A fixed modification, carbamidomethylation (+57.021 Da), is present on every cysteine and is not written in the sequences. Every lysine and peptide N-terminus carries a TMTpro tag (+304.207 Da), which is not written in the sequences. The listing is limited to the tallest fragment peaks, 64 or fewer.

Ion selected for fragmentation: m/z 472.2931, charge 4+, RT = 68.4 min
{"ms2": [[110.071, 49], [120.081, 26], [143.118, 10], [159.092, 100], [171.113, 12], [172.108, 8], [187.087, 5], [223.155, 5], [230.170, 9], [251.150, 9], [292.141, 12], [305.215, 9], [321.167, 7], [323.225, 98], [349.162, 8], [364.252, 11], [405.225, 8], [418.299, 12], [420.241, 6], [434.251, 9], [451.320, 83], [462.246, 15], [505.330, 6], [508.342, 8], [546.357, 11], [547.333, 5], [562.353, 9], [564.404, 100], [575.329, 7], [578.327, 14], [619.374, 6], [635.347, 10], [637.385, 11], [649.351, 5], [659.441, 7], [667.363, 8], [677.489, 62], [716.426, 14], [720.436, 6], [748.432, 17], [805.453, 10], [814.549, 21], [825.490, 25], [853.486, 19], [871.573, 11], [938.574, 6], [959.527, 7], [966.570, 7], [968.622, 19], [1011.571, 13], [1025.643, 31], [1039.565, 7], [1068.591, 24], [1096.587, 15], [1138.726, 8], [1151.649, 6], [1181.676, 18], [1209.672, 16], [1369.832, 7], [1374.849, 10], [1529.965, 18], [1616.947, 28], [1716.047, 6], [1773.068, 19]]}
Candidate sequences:
1) LGWSIGPGHLIK 98%
Modifications: only the fixed ones | Intensity explained: 54% | Order taken from the database: G2-S4
Fragment matches:
110.07,immonium H
143.12,int(IG-CO)
159.09,immonium W
171.11,int(IG)
223.16,int(HL-CO)
251.15,int(HL)
292.14,int(PGH)
305.22,tag ion
349.16,int(GPGH)
405.23,int(PGHL)
418.30,b1
451.32,y1
564.40,y2
677.49,y3
720.44,a4
748.43,b4
814.55,y4
871.57,y5
968.62,y6
1025.64,y7
1138.73,y8
1181.68,a9
1209.67,b9

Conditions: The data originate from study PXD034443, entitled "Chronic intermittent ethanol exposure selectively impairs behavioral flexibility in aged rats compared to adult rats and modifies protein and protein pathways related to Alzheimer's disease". Source species: Rattus norvegicus. Conditions of this sample: material: hippocampus; time: young adult (8 weeks old at start); tmt mix: ethanol gavage and water gavage rats; fraction: 2. The enzyme used for digestion was trypsin. Measured on Q Exactive HF.